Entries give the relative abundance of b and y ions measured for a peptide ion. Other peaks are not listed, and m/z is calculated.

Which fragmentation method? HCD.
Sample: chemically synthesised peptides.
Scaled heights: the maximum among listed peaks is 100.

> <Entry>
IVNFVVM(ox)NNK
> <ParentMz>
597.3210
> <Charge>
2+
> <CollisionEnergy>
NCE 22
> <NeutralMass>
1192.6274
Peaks
981.4822:100 (y8),
213.1598:66 (b2),
621.3025:66 (y5),
720.3709:56 (y6),
491.2448:39 (y8 2+),
327.2027:37 (b3),
867.4393:32 (y7),
474.2711:25 (b4),
522.2341:22 (y4),
573.3395:18 (b5),
540.7789:11 (y9 2+),
375.1987:9 (y3),
1080.5507:8 (y9),
672.4079:5 (b6),
261.1557:3 (y2),
147.1128:2 (y1),
434.2233:2 (y7 2+),
819.4433:2 (b7)

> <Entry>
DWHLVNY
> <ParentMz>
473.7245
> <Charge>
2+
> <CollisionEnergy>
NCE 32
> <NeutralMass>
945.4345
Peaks
439.1725:100 (b3),
552.2565:57 (b4),
182.0812:38 (y1),
651.3250:26 (b5),
296.1241:7 (y2),
765.3679:7 (b6)

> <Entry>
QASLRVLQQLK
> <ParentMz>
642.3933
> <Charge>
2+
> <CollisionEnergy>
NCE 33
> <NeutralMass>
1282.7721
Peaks
147.1128:100 (y1),
896.5312:97 (b8),
1024.5898:95 (b9),
260.1969:78 (y2),
512.7985:74 (b9 2+),
1137.6738:65 (b10),
768.4727:46 (b7),
448.7693:35 (b8 2+),
1084.6837:31 (y9),
200.1030:27 (b2),
388.2554:26 (y3),
1155.7208:19 (y10),
516.3140:18 (y4),
629.3981:15 (y5),
578.3641:14 (y10 2+),
569.3406:13 (b10 2+),
556.3202:12 (b5),
655.3886:12 (b6),
728.4665:11 (y6),
542.8455:9 (y9 2+),
884.5676:8 (y7),
287.1350:5 (b3),
384.7400:2 (b7 2+)

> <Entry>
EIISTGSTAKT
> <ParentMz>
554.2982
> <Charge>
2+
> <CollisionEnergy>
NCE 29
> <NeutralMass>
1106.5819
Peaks
752.3785:100 (y8),
865.4625:72 (y9),
243.1339:60 (b2),
665.3464:33 (y7),
564.2988:30 (y6),
248.1605:13 (y2),
120.0655:11 (y1),
433.2349:7 (y9 2+),
319.1976:6 (y3),
356.2180:5 (b3),
507.2773:5 (y5),
420.2453:4 (y4),
376.6929:2 (y8 2+),
443.2500:2 (b4),
789.3989:2 (b8),
978.5466:1 (y10)

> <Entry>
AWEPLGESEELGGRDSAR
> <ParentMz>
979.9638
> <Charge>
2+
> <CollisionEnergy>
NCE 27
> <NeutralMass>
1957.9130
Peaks
786.8843:100 (y15 2+),
333.1881:45 (y3),
1626.7395:24 (b15),
258.1237:20 (b2),
175.1190:18 (y1),
588.7838:11 (y11 2+),
831.4431:8 (y8),
944.4452:7 (y17 2+),
783.3672:6 (b7),
1572.7612:6 (y15),
681.8159:5 (y13 2+),
851.4056:5 (y16 2+),
960.4857:5 (y9),
1128.4844:4 (b10),
1362.6244:4 (y13),
1784.8086:4 (b17),
246.1561:3 (y2),
387.1663:3 (b3)

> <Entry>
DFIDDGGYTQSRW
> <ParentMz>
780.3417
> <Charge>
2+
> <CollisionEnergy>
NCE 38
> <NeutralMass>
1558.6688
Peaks
263.1026:100 (b2),
954.4428:69 (y8),
1184.4967:53 (y10),
1069.4697:36 (y9),
677.3365:33 (y5),
448.2303:26 (y3),
576.2889:17 (y4),
897.4213:16 (y7),
361.1983:13 (y2),
840.3999:12 (y6),
1297.5808:9 (y11),
205.0972:6 (y1),
376.1867:6 (b3)

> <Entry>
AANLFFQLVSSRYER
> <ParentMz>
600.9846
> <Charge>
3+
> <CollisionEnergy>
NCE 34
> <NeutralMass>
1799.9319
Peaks
716.3726:100 (y11 2+),
642.8384:83 (y10 2+),
257.1244:57 (b3),
143.0815:33 (b2),
175.1190:28 (y1),
829.9361:24 (y13 2+),
772.9146:23 (y12 2+),
569.3042:22 (y9 2+),
370.2085:10 (b4),
505.2749:10 (y8 2+),
399.1987:7 (y6 2+),
448.7329:6 (y7 2+),
467.2249:3 (y3),
797.3900:3 (y6),
865.4547:3 (y14 2+),
355.6826:2 (y5 2+),
517.2769:2 (b5),
896.4584:2 (y7),
304.1616:1 (y2),
1009.5425:1 (y8)

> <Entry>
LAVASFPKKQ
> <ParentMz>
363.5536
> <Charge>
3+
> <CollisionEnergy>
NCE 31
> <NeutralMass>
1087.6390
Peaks
500.3191:100 (y4),
805.4567:49 (y7),
734.4196:33 (y6),
275.1714:32 (y2),
403.2320:25 (y7 2+),
185.1284:23 (b2),
647.3875:18 (y5),
147.0764:12 (y1),
324.1974:12 (y5 2+),
367.7134:12 (y6 2+),
452.7662:10 (y8 2+),
488.2847:8 (y9 2+),
250.6632:7 (y4 2+)